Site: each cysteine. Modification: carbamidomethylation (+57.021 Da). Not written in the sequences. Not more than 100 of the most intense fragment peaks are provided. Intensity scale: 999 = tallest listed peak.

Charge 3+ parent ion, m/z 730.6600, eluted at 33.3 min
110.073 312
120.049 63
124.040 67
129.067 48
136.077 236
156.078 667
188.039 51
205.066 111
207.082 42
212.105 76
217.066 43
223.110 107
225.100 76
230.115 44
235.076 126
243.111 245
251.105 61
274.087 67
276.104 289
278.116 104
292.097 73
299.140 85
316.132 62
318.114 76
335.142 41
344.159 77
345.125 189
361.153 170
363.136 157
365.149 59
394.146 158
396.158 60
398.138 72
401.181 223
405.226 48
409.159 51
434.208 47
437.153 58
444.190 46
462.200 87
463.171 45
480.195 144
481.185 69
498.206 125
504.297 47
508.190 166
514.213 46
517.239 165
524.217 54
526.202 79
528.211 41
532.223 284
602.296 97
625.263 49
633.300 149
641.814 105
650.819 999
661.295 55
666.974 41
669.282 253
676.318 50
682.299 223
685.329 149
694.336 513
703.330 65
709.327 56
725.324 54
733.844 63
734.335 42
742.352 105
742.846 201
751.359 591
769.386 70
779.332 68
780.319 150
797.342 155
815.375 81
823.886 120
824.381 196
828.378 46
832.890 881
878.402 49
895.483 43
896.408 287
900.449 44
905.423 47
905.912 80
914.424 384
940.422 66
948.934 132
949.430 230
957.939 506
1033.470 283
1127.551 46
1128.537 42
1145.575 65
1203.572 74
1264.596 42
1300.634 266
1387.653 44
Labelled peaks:
156.078	y1 +H
243.111	y2 +S
344.159	y3 +T
401.181	y4 +G
532.223	y5 +M
669.282	y6 +H
335.142	y6²⁺
797.342	y7 +Q
896.408	y8 +V
1033.470	y9 +H
517.239	y9²⁺
1203.572	y11 +GL
602.296	y11²⁺
1300.634	y12 +P
650.819	y12²⁺
1387.653	y13 +S
694.336	y13²⁺
751.359	y14²⁺ +N
832.890	y15²⁺ +Y
914.424	y16²⁺ +Y
957.939	y17²⁺ +S
129.067	b2 +AG
276.104	b3 +M[Oxidation]
363.136	b4 +S
526.202	b5 +Y
225.100	y2-H2O
514.213	y5-H2O
779.332	y7-H2O
780.319	y7-NH3
878.402	y8-H2O
1128.537	y10-H2O
641.814	y12-H2O²⁺
685.329	y13-H2O²⁺
742.352	y14-H2O²⁺
742.846	y14-NH3²⁺
823.886	y15-H2O²⁺
824.381	y15-NH3²⁺
905.423	y16-H2O²⁺
905.912	y16-NH3²⁺
948.934	y17-H2O²⁺
949.430	y17-NH3²⁺
212.105	b3-CH4SO
299.140	b4-CH4SO
345.125	b4-H2O
462.200	b5-CH4SO
508.190	b5-H2O
625.263	b6-CH4SO
498.206	a5
709.327	parent-CH4SO³⁺
205.066	int GM[Oxidation]
207.082	int M[Oxidation]S-CO
217.066	int M[Oxidation]S-H2O
223.110	int SY-CO
235.076	int M[Oxidation]S
251.105	int SY
274.087	int GM[Oxidation]S-H2O
278.116	int YN
292.097	int GM[Oxidation]S
365.149	int YNS
398.138	int M[Oxidation]SY
405.226	int PGLH
504.297	int PGLHV
528.211	int SYYN
110.073	H immonium
136.077	Y immonium
Top candidate: AGM[Oxidation]SYYNSPGLHVQHMGTSH [99%]
Intensity explained: 82%; Cleavages seen: 17 of 19; Taxon: Homo sapiens; Neutral mass: 2188.958 Da

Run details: Sample origin: Homo sapiens. Frag. method: HCD.